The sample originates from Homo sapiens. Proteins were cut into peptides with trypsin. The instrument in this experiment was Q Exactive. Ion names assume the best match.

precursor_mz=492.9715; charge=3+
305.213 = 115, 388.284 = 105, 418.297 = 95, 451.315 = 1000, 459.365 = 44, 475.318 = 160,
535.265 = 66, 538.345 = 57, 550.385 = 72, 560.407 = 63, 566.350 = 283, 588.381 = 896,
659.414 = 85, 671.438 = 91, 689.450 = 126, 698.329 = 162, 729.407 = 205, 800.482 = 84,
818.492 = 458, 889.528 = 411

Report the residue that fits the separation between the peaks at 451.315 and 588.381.
Gap of 137.066 observed, consistent with residue mass 137.059 for histidine (H).

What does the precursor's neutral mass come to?
Using (m/z − 1.00728) × 3, the mass is 1475.893 Da.

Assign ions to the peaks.
451.32 → y1 +K(tmtpro)
588.38 → y2 +H
659.41 → y3 +A
418.30 → b1 +(tmtpro)-L
475.32 → b2 +G
689.45 → b4 +LT
818.49 → b5 +E
889.53 → b6 +A
671.44 → b4-H2O
800.48 → b5-H2O
560.41 → a3
305.21 → intact tag

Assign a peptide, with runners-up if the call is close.
(tmtpro)-LGLTEAHK(tmtpro)
How sure: 99%